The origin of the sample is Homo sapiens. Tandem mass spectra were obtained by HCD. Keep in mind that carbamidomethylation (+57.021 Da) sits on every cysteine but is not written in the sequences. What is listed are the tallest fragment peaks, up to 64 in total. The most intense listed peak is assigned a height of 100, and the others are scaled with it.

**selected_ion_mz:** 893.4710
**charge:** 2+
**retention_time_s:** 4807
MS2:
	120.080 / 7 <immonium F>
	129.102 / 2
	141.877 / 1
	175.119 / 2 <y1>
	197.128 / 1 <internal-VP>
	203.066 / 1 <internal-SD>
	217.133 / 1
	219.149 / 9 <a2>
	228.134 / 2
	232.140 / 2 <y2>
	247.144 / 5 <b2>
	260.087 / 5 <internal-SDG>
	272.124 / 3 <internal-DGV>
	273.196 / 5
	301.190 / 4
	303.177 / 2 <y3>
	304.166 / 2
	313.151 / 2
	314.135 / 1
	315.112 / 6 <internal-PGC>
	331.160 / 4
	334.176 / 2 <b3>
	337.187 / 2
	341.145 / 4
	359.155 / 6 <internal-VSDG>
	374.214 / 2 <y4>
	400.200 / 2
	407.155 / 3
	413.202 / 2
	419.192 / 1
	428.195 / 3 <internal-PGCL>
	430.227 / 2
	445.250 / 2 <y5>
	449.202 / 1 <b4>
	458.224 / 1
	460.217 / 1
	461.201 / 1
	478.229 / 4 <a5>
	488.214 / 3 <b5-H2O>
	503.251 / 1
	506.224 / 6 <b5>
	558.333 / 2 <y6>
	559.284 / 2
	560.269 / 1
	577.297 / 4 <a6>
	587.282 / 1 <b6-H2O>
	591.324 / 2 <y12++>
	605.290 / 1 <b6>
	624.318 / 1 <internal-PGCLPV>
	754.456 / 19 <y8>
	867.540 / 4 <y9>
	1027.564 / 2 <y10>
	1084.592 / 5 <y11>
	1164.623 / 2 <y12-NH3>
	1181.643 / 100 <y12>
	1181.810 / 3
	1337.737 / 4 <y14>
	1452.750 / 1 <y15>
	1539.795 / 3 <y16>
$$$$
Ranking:
1. FVSDGVPGCLPVLAAAGR (99%)
Chemical formula: C79H128N22O23S
Error: +1.7 ppm
Bond coverage: 15 of 17
Protein match: Methionine--tRNA ligase, cytoplasmic (MARS1, P56192)
Residues: 4-21
Neutral mass: 1784.927 Da
Order not shown by the fragments: F1-V2, P11-V12